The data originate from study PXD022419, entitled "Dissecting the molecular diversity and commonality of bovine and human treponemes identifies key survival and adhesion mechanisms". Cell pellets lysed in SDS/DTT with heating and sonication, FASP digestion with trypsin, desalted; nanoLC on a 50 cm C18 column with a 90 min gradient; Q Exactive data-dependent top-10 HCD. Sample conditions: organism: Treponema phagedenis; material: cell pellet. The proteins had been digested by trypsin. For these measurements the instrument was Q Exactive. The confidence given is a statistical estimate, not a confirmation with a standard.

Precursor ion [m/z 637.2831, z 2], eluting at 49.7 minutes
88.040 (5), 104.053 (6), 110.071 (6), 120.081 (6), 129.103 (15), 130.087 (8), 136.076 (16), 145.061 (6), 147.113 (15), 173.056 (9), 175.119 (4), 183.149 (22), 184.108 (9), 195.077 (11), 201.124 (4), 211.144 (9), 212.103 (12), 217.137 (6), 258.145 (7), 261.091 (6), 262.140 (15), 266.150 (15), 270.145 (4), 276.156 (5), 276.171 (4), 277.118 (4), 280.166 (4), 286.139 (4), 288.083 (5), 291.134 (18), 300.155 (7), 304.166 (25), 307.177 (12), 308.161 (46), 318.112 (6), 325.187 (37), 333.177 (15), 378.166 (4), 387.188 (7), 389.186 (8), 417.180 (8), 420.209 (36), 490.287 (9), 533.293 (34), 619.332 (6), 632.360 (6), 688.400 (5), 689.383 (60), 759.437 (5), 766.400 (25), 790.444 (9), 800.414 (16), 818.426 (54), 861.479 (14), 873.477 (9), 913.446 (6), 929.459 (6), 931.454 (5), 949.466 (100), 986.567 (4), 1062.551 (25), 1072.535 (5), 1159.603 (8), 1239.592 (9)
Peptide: DGDGYFETIEK
Estimated confidence: 0.90
Alternative assignments: none in contention
Modified residues: none | Elemental formula: C56H80N12O22 | Monoisotopic mass: 1272.5510 Da | Precursor mass error: +0.5 ppm | Matched intensity: 16% | Cleavages seen: 8 of 10 | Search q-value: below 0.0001
Peak labels:
- a1, 88.040
- F immonium, 120.081
- y1-18, 129.103
- y1-17, 130.087
- Y immonium, 136.076
- a2, 145.061
- y1, 147.113
- b2, 173.056
- y2-18, 258.145
- y2, 276.156
- b3, 288.083
- y4, 490.287
- y5, 619.332
- y6, 766.400
- y7, 929.459
Likely also present: NPIMEGVLSADK/2 at m/z 637.33, with b2 212.103, y2 262.140, b3 325.187, y3 333.177, y4 420.209, y5 533.293, y6 632.360, y7 689.383, y8 818.426, y9 949.466, y10 1062.551, y11 1159.603